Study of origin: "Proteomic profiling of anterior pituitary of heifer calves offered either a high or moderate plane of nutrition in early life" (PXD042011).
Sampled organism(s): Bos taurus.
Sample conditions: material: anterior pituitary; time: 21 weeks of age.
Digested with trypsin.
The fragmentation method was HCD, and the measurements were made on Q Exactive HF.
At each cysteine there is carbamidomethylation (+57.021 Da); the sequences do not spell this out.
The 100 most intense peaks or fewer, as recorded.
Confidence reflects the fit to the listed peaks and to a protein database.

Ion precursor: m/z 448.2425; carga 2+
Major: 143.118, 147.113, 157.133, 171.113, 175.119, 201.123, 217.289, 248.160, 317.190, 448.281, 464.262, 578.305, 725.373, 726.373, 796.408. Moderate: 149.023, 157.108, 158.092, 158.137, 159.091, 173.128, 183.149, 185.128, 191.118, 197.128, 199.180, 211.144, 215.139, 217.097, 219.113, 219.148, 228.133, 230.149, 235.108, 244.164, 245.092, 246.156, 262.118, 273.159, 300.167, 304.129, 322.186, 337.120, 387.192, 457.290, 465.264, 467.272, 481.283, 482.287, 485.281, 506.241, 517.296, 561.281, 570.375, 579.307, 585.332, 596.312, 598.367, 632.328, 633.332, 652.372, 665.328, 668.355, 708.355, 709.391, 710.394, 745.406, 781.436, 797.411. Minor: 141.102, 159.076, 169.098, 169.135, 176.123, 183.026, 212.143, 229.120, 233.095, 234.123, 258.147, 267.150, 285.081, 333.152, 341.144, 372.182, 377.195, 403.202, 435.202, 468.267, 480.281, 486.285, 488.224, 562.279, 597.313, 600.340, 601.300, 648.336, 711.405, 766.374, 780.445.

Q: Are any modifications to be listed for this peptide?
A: No modification to report.

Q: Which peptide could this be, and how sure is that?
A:
- VAFNFAAR (confidence 99%)

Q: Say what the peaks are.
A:
- y1, 175.119
- y2, 246.156
- y3, 317.190
- y4, 464.262
- y5, 578.305
- y6, 725.373
- y7, 796.408
- b2, 171.113
- y1-H2O, 157.108
- y1-NH3, 158.092
- b3-H2O, 300.167
- b5-H2O, 561.281
- a2, 143.118
- AF-CO internal, 191.118
- AF internal, 219.113
- FN-CO internal, 234.123
- FN internal, 262.118
- y1 13C, 176.123
- y4 13C, 465.264
- b5-H2O 13C, 562.279
- y5 13C, 579.307
- y6 13C, 726.373
- y7 13C, 797.411

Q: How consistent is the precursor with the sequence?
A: Expected m/z 448.2429; deviation -0.8 ppm.

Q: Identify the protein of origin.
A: Isobutyryl-CoA dehydrogenase, mitochondrial (ACAD8, Q0NXR6), residues 52 to 59.

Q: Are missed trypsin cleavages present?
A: There are none.

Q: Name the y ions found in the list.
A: y1, y2, y3, y4, y5, y6 and y7.